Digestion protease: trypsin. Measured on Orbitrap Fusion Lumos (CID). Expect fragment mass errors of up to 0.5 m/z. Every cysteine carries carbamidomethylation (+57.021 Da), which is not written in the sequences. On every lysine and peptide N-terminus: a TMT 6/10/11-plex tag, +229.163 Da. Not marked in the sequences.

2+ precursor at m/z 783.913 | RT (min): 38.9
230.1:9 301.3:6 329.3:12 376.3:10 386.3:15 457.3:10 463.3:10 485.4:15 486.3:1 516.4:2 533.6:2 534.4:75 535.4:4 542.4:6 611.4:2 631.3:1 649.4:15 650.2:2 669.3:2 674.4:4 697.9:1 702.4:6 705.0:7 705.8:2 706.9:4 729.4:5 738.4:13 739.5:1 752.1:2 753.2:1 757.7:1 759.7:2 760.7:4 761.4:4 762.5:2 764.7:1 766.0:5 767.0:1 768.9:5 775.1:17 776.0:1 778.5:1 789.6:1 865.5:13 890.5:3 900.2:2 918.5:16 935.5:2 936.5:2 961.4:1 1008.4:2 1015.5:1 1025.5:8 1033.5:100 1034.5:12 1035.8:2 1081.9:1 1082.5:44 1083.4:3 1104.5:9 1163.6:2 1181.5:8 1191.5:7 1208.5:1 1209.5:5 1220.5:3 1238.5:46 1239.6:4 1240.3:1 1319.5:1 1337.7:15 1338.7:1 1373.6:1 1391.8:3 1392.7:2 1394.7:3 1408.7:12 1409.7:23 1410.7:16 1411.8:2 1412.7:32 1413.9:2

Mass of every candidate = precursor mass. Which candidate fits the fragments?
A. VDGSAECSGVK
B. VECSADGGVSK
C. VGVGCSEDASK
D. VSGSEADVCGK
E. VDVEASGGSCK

The answer is C, VGVGCSEDASK.

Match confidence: 99%
Fragment matches:
301.3: a1
329.3: b1
376.3: y1
386.3: b2
457.3: a3
463.3: y2
485.4: b3
486.3: b3+i
534.4: y3
535.4: y3+i
542.4: b4
649.4: y4
674.4: a5
702.4: b5
775.1: precursor-18^2
865.5: y6
890.5: a7
918.5: b7
1008.4: y7-17
1025.5: y7
1033.5: b8
1034.5: b8+i
1082.5: y8
1083.4: y8+i
1104.5: b9
1181.5: y9
1191.5: b10
1220.5: y10-18
1238.5: y10
1239.6: y10+i